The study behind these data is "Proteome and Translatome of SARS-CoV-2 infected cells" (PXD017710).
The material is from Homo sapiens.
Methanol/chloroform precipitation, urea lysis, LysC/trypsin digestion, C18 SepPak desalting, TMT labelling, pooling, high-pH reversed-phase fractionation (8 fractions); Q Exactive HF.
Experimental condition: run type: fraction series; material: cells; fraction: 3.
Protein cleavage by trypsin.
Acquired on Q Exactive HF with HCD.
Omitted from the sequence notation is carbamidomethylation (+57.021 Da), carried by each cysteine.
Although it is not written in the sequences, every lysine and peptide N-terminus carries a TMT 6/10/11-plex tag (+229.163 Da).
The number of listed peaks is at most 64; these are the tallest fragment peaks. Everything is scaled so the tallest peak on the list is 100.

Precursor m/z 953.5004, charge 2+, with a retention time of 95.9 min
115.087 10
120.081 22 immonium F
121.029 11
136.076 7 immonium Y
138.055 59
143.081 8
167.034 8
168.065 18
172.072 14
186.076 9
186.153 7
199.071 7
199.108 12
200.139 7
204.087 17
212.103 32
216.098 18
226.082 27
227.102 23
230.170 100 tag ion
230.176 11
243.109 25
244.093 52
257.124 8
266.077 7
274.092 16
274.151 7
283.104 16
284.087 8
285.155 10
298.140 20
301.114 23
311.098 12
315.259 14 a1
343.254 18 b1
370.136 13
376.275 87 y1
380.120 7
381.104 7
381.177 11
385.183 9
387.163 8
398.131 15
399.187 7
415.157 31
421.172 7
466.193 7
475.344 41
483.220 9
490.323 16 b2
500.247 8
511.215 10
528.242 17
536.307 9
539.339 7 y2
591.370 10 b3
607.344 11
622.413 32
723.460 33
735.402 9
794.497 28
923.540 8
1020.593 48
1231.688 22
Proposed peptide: LFTPEEYEEYK (confidence 95%)
PTMs: only the fixed ones; Calculated monoisotopic mass: 1904.9813 Da; Protein: Protein FAM221A (FAM221A, A4D161); Organism: Homo sapiens; Precursor neutral mass: 1904.986 Da